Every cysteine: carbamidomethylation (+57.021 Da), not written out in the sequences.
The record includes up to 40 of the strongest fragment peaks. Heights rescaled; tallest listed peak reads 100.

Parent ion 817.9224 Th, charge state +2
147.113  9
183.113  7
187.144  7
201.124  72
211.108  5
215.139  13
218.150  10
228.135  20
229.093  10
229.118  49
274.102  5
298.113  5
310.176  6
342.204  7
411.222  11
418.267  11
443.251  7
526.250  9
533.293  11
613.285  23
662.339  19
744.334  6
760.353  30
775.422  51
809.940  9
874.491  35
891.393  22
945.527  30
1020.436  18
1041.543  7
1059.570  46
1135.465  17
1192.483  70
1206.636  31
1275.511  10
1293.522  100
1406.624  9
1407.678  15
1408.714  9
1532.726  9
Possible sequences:
#1 INNSFNAVLEDTVAK: confident
Mods: none; Precursor error: -0.6 ppm; Share of listed intensity explained: 44%; Bonds covered: 11 of 14; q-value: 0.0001; Taxon: Trichoplusia ni
Explained peaks: 147.113 y1+, 218.150 y2+, 418.267 y4+, 533.293 y5+, 662.339 y6+, 775.422 y7+, 874.491 y8+, 945.527 y9+, 1059.570 y10+, 1206.636 y11+, 228.135 b2+, 201.124 y2-NH3+, 211.108 b2-NH3+, 744.334 b7-NH3+, 229.093 int NN, 342.204 int VLE

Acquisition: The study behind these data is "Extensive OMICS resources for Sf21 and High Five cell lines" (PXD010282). The study's record names Spodoptera frugiperda and Trichoplusia ni. Sample conditions: strain: High Five; material: cells; extract: tryptic peptides, high pH reversed-phase prefractionated; method: MaxQuant Andromeda peak list, HCD FTMS. Enzyme: trypsin. Peaks come from MaxQuant's processed lists, in which most multiply charged fragments are given as 1+.